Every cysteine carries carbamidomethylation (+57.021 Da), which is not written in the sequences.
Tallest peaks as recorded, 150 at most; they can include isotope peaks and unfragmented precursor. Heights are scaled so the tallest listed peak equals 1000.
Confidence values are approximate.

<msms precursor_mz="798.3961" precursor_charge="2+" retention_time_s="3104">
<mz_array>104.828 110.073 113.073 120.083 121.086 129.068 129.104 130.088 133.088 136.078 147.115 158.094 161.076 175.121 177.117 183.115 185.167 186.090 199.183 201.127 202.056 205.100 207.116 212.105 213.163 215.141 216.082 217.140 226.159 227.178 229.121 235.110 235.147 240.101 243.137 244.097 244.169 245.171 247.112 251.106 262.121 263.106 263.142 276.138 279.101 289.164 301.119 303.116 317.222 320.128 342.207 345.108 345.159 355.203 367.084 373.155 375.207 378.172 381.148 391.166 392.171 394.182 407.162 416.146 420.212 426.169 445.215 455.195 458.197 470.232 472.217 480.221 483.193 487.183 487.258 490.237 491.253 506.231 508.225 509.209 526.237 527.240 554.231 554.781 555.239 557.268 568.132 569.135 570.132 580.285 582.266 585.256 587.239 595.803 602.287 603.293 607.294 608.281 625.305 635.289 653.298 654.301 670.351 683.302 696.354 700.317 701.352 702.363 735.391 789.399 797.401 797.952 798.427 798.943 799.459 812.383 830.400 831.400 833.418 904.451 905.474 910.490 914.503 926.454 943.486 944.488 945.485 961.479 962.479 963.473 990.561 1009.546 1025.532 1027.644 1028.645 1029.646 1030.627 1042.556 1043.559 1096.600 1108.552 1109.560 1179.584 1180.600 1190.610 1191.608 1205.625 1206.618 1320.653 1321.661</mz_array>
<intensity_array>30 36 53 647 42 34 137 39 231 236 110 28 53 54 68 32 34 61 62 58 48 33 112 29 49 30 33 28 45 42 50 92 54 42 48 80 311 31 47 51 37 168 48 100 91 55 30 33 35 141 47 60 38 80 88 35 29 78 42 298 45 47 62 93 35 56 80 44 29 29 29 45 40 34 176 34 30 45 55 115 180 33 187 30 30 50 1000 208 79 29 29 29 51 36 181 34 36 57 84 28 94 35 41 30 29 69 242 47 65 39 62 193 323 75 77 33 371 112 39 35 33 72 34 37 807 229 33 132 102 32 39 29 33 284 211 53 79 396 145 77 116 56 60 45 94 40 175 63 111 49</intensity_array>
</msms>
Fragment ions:
- F immonium, 120.08
- F immonium iso1, 121.09
- b2, 129.07
- y1-18, 129.10
- y1-17, 130.09
- Y immonium, 136.08
- y1, 147.12
- int(VL-28), 185.17
- int(EV-28), 201.13
- int(GF), 205.10
- int(VL), 213.16
- int(LE-28), 215.14
- y2-18, 226.16
- int(EV), 229.12
- int(FD-28), 235.11
- int(YV-28), 235.15
- int(LE), 243.14
- int(NE), 244.10
- y2, 244.17
- y2 iso1, 245.17
- int(DY-28), 251.11
- int(FD), 263.11
- int(YV), 263.14
- b3, 276.14
- int(DY), 279.10
- int(GFD), 320.13
- int(VLE), 342.21
- y3-18, 355.20
- b4-18, 373.16
- int(DYV), 378.17
- b4, 391.17
- b4 iso1, 392.17
- int(FDY), 426.17
- int(EVDN), 458.20
- y4-17, 470.23
- int(GFDY), 483.19
- y4, 487.26
- int(DYVL), 491.25
- a5, 526.24
- a5 iso1, 527.24
- b5, 554.23
- b5 iso1, 555.24
- y5-17, 585.26
- y5, 602.29
- y5 iso1, 603.29
- a6, 625.31
- b6-18, 635.29
- b6, 653.30
- b6 iso1, 654.30
- y6, 701.35
- y7-18, 812.38
- y7, 830.40
- y7 iso1, 831.40
- y8-17, 926.45
- y8, 943.49
- y8 iso1, 944.49
- y8 iso2, 945.49
- y9-17, 1025.53
- y9, 1042.56
- y9 iso1, 1043.56
- y10, 1205.63
- y11, 1320.65
- y11 iso1, 1321.66
Interpretation: AGFDYVLEVDNEPK
Conf.: 0.99
Other contenders: none found
Modifications: none
Error: +16.4 ppm
Matched intensity: 53%
Bonds covered: 11 of 13
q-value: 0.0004
Source protein: tRNA-binding protein (CKN69_08360, A0A7Z8CXZ6)

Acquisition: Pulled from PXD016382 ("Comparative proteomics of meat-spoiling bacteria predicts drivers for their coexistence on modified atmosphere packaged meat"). Sample conditions: material: bacterial cells; medium: meat simulation medium; time: exponential growth phase. The enzyme used for digestion was trypsin. The measurements used Q Exactive HF-X as the mass spectrometer and HCD for fragmentation.